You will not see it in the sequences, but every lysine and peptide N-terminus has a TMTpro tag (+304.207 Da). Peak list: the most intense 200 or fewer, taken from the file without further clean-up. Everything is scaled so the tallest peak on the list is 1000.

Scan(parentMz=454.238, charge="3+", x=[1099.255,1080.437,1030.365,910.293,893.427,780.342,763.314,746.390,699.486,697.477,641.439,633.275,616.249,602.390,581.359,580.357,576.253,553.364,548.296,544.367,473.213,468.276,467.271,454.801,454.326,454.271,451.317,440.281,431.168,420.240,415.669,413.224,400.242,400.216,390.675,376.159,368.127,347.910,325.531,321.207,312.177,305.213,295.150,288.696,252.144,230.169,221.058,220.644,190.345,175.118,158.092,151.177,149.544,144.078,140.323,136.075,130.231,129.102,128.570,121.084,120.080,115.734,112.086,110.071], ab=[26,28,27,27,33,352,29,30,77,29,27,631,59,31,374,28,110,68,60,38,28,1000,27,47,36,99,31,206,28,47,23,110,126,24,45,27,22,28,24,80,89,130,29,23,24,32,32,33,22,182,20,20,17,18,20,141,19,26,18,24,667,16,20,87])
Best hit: YIFGM[Dioxidation]THR
Confidence: strong, 90%
Also possible: none
Modified residues: dioxidation on M5
Formula: C55[13C]7H94N14[15N]2O16S
From protein: NADH dehydrogenase [ubiquinone] 1 alpha subcomplex subunit 9, mitochondrial (Ndufa9, Q9DC69)
Protein positions: 279-286
Measured neutral mass: 1359.692 Da
Stretches of unproven order: none
Assignments: immonium H 110.07 | immonium R-NH3 112.09 | immonium F 120.08 | immonium F isotope 121.08 | immonium Y 136.08 | y1-NH3+ 158.09 | y1+ 175.12 | GM[Dioxidation] internal 221.06 | y2-NH3+ 295.15 | cleaved tag 305.21 | y2+ 312.18 | FGM[Dioxidation] internal 368.13 | y6++ 390.68 | y3+ 413.22 | a1+ 440.28 | b1+ 468.28 | a2+ 553.36 | y4+ 576.25 | b2+ 581.36 | y5-NH3+ 616.25 | y5+ 633.28 | y6-NH3+ 763.31 | y6+ 780.34 | y7+ 893.43

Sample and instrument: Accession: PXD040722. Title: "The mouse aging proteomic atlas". The sample comes from Mus musculus. Sample details: strain: C57BL/6J; genotype: wild type; mixed in run: ages 6, 15, 24 and 30 months. Digested with trypsin. Source instrument: Orbitrap Fusion Lumos.